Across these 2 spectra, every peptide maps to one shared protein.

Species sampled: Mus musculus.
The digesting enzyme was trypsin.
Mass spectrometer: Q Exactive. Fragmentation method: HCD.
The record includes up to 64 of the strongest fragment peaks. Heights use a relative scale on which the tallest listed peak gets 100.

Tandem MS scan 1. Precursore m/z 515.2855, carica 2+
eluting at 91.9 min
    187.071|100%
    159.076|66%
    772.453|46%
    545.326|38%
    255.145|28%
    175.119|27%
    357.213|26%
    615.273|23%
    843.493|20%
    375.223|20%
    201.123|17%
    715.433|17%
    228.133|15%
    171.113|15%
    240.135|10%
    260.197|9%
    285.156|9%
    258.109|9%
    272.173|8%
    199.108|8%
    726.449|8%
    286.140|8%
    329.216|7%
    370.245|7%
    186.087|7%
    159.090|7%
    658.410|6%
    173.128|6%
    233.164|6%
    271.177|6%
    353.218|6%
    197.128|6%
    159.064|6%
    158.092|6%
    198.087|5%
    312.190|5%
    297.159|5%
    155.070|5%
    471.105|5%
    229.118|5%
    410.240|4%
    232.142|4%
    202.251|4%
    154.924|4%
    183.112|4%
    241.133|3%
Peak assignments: 260.20 is y2 +IK, 375.22 is y3 +S[Formyl], 545.33 is y5 +GI, 658.41 is y6 +L, 715.43 is y7 +G, 772.45 is y8 +G, 843.49 is y9 +A, 187.07 is b2 +AD, 258.11 is b3 +A, 357.21 is y3-H2O, 159.08 is a2, 171.11 is internal GL, 186.09 is internal AGG, 201.12 is internal IS[Formyl]-CO, 228.13 is internal GGL, 229.12 is internal IS[Formyl], 285.16 is internal GGLG, 286.14 is internal GIS[Formyl]
Interpretation: ADAGGLGIS[Formyl]IK [0.90]

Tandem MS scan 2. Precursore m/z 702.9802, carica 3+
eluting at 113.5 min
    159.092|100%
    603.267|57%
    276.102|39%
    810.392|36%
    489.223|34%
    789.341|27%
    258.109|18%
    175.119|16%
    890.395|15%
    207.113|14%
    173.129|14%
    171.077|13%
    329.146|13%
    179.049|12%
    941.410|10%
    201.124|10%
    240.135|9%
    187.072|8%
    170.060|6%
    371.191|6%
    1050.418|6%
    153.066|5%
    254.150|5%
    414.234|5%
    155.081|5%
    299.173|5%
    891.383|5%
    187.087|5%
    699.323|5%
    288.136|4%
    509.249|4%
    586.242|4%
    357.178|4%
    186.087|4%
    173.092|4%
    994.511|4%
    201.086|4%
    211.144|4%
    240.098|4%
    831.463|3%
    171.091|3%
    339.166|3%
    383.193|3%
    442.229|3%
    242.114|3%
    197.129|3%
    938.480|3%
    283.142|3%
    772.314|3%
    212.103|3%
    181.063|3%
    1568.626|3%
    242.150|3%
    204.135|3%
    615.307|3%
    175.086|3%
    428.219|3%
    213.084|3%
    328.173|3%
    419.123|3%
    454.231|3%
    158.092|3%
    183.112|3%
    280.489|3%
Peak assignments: 179.05 is y1 +C[Carbamidomethyl], 276.10 is y2 +P, 489.22 is y4 +GR, 603.27 is y5 +N, 789.34 is y6 +W, 890.40 is y7 +T, 1050.42 is y8 +C[Carbamidomethyl], 329.15 is b4, 442.23 is b5 +I, 699.32 is b7 +QE, 586.24 is y5-NH3, 772.31 is y6-NH3, 414.23 is a5, 155.08 is internal TA-H2O, 173.09 is internal TA, 187.07 is internal EG, 201.09 is internal AE, 240.10 is internal QE-H2O, 242.15 is internal IQ, 258.11 is internal QE, 288.14 is internal TW, 299.17 is internal GIQ, 328.17 is internal NGR, 339.17 is internal QEV-H2O, 357.18 is internal QEV, 371.19 is internal IQE, 159.09 is imm W
Interpretation: AAEGIQEVSTAC[Carbamidomethyl]TWNGRPC[Carbamidomethyl] [0.99]

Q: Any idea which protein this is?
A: Alpha-1-syntrophin (Snta1, Q61234).

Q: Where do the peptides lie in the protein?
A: ADAGGLGISIK (87-97), AAEGIQEVSTACTWNGRPC (401-419).

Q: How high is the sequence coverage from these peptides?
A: The protein has 503 residues and they cover 30 of them (6%).